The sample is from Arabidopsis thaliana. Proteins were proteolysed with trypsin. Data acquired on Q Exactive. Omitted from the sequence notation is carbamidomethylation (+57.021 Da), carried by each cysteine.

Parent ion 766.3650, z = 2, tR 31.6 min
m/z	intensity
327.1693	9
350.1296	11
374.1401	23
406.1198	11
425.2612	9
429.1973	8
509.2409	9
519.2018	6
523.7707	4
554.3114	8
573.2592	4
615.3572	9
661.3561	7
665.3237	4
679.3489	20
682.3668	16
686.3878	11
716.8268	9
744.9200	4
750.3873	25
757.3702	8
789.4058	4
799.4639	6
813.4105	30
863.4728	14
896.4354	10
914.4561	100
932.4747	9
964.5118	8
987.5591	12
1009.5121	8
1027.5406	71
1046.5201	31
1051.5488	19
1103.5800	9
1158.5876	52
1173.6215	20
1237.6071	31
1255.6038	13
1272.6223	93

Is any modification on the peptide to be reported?
Nope.

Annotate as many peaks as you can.
- 914.4561: y7
- 1272.6223: y10
- 1027.5406: y8
- 1158.5876: y9
- 813.4105: y6
- 682.3668: y5
- 1255.6038: y10-NH3
- 896.4354: y7-H2O
- 425.2612: y3
- 716.8268: y11(2+)
- 554.3114: y4
- 757.3702: p-H2O(2+)
- 1009.5121: y8-H2O

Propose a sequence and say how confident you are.
VCNMLTMQELHR
Match probability: 99%
Also possible: none

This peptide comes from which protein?
Protochlorophyllide reductase C, chloroplastic (PORC, O48741), residues 281 to 292; the same sequence is also encoded elsewhere (other genes: 1).

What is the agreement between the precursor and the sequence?
Referenced to the computed m/z of 766.3625, the error is +3.2 ppm.

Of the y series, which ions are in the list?
y3, y4, y5, y6, y7, y8, y9, y10 and y11.